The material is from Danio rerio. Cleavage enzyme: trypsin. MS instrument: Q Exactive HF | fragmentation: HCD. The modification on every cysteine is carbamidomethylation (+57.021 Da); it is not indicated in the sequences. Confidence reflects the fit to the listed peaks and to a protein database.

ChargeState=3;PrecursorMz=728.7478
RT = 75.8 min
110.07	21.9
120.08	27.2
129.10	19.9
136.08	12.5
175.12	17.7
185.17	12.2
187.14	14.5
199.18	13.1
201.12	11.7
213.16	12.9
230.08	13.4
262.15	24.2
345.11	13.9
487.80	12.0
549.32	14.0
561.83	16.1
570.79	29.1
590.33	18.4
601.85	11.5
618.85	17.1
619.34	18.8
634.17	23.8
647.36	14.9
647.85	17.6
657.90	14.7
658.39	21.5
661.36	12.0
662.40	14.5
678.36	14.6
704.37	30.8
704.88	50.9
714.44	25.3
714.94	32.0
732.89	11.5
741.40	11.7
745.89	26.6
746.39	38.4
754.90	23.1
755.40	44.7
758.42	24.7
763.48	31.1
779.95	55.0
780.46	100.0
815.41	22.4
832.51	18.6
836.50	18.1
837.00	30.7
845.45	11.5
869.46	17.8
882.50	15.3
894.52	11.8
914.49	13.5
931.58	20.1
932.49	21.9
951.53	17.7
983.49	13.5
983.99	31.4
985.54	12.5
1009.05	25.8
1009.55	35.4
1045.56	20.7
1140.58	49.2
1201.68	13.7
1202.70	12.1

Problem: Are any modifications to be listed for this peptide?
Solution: No, none.

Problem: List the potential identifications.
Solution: VLAQHIVAVLPEVHQDLFR (0.99)

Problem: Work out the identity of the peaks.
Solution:
* 110.07 = imm. H
* 120.08 = imm. F
* 175.12 = y1
* 185.17 = a2
* 213.16 = b2
* 549.32 = b5
* 570.79 = y9(2+)
* 662.40 = b6
* 678.36 = y5
* 815.41 = y6
* 832.51 = b8
* 914.49 = y7
* 931.58 = b9
* 1140.58 = y9

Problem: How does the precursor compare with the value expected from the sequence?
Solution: Using the theoretical m/z of 728.7478, one obtains an error of 0.0 ppm.

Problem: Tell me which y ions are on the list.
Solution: y1, y5, y6, y7 and y9.

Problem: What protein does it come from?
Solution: N-acetyl-D-glucosamine kinase (nagk, A0A0R4IUJ5), residues 241 to 259.

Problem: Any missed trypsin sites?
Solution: Zero.